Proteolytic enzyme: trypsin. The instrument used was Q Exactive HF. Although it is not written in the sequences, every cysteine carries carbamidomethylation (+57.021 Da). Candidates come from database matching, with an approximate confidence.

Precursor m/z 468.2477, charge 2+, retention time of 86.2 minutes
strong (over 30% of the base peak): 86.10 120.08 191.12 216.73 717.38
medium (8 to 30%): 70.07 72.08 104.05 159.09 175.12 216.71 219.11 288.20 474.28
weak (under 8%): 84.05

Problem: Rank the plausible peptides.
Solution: AFGWWIR
Match confidence: 0.98

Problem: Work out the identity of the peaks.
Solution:
  120.08 Imm-F
  717.38 y5
  191.12 a2
  86.10 Imm-L/I
  159.09 Imm-W
  474.28 y3
  175.12 y1
  288.20 y2
  219.11 b2

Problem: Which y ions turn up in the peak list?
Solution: y1, y2, y3 and y5.

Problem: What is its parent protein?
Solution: 1-acyl-sn-glycerol-3-phosphate acyltransferase (IGS65_004875, A0AAX1K0J7), residues 73 to 79.

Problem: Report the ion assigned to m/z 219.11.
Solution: m/z 219.11 corresponds to b2, i.e. the first 2 residues (AF), charge 1+.